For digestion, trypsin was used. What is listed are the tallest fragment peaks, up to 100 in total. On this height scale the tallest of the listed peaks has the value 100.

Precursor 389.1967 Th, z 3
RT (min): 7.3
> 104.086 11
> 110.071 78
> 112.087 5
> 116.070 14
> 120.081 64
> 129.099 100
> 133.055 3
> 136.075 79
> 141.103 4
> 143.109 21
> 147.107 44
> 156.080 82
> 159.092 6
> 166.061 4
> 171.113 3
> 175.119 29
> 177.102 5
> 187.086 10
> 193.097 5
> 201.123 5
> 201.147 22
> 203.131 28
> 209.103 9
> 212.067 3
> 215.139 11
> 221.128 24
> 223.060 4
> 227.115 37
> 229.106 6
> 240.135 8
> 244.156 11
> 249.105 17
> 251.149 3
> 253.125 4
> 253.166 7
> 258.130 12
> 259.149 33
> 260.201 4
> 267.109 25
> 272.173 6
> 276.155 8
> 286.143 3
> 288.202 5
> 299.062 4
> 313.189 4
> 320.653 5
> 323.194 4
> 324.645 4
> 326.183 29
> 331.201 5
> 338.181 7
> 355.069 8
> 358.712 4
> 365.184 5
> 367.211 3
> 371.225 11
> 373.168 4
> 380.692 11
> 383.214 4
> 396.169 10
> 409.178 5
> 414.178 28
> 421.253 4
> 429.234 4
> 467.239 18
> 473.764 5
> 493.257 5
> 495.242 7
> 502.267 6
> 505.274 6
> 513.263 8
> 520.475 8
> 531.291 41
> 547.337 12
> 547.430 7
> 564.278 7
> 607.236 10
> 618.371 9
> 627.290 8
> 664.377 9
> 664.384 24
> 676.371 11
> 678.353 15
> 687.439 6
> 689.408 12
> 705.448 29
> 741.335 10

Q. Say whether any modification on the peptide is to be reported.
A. Negative.

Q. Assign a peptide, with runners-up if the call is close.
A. {"EHFVNNVVAH": "99%"}

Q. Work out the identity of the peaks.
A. 110.071 (immonium H), 120.081 (immonium F), 156.080 (y1), 209.103 (y2-18), 227.115 (y2), 267.109 (b2), 313.189 (int. NVV), 326.183 (y3), 396.169 (b3-18), 414.178 (b3), 495.242 (b4-18), 627.290 (b5), 741.335 (b6)

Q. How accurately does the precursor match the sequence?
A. Using the theoretical m/z of 389.1965, one obtains an error of +0.6 ppm.

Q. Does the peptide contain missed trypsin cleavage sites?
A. None.

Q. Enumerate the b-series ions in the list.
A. b2, b3, b5 and b6.